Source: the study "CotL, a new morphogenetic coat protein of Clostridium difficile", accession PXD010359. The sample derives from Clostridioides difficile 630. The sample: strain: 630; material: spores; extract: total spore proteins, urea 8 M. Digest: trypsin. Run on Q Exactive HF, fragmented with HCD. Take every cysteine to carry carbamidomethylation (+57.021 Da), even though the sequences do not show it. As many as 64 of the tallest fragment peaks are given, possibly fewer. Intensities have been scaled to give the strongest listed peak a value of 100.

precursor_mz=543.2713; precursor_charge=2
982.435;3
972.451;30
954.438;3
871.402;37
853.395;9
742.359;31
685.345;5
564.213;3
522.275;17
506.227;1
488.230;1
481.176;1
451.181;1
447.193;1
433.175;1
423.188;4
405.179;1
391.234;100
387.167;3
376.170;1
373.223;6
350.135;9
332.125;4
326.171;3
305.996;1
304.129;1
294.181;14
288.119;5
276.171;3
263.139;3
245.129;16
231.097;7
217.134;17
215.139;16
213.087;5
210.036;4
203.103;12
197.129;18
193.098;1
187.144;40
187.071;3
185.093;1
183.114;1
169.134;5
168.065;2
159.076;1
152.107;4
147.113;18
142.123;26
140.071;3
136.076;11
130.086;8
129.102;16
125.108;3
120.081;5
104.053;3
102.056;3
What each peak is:
* 147.113 = y(1) +K
* 294.181 = y(2) +F
* 391.234 = y(3) +P
* 522.275 = y(4) +M
* 742.359 = y(6) +GY
* 871.402 = y(7) +E
* 972.451 = y(8) +T
* 215.139 = b(2) +IT
* 129.102 = y(1)-H2O
* 130.086 = y(1)-NH3
* 276.171 = y(2)-H2O
* 373.223 = y(3)-H2O
* 853.395 = y(7)-H2O
* 954.438 = y(8)-H2O
* 197.129 = b(2)-H2O
* 326.171 = b(3)-H2O
* 187.144 = a(2)
* 159.076 = internal-EG-CO
* 187.071 = internal-EG
* 203.103 = internal-TE-CO
* 213.087 = internal-TE-H2O
* 217.134 = internal-PF-CO
* 231.097 = internal-TE
* 245.129 = internal-PF
* 288.119 = internal-TEG
* 332.125 = internal-EGY-H2O
* 350.135 = internal-EGY
* 376.170 = internal-MPF
* 451.181 = internal-TEGY
* 481.176 = internal-EGYM
* 102.056 = imm. E
* 104.053 = imm. M
* 120.081 = imm. F
* 136.076 = imm. Y
Best candidate: ITEGYMPFK
Conf.: 99%
Backbone bonds with an ion: 7 of 8; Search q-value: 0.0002; Taxon: Clostridioides difficile; Order not shown by the fragments: G4-Y5